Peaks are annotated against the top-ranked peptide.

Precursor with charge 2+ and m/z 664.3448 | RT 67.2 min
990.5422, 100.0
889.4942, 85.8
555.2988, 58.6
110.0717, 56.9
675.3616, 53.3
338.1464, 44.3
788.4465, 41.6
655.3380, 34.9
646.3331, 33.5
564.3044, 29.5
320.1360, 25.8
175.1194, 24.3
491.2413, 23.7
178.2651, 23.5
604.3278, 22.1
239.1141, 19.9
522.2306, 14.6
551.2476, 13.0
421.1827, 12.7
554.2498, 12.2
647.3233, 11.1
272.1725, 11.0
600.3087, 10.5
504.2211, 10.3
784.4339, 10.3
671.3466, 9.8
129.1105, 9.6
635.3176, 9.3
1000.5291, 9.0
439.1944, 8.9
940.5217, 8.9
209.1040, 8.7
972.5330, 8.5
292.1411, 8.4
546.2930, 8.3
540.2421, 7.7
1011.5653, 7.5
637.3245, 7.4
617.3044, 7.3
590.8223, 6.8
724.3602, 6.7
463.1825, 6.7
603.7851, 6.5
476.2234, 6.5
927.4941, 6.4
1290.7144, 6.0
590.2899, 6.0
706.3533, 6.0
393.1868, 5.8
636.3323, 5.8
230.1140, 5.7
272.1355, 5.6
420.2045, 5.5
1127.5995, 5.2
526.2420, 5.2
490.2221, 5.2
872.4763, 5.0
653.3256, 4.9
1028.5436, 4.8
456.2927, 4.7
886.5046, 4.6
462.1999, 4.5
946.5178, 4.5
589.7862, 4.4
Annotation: H immonium (110.07); y1 (175.12); internal AH (209.10); internal HT (239.11); y2-NH3 (272.14); b3-H2O (320.14); b3 (338.15); y3 (420.20); b4-H2O (421.18); b4 (439.19); y4 (491.24); b5-H2O (522.23); b5 (540.24); y10-H2O 2+ (555.30); y10 2+ (564.30); y11-H2O 2+ (590.82); y5 (604.33); b6-H2O (635.32); b6 (653.33); parent-H2O 2+ (655.34); y6 (675.36); b7-H2O (706.35); b7 (724.36); y7 (788.45); y8 (889.49); y9-H2O (972.53); y9 (990.54); y10 (1127.60)
Best candidate: EAHTTLAIAMNR
Confidence in the match: very strong, 99%
Other contenders: none
Modified residues: none
Mass error: +2.7 ppm
Share of listed intensity explained: 70%
Bond coverage: 9 of 11
Protein match: Glutamate synthase [NADPH] large chain (gltB, Q2K4B4)
Protein positions: 929-940
Species: Rhizobium etli
Precursor neutral mass: 1326.675 Da
Residues the ladder does not order: E1-A2, M10-N11

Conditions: The sample analysed here came from Rhizobium etli CFN 42. Conditions of this sample: strain: CFN42; material: free-living cells; setting: free-living culture; time: 6 h growth; medium: minimal medium with ammonium chloride and succinate. Cleavage enzyme: trypsin. Spectra from LTQ, fragmentation method HCD.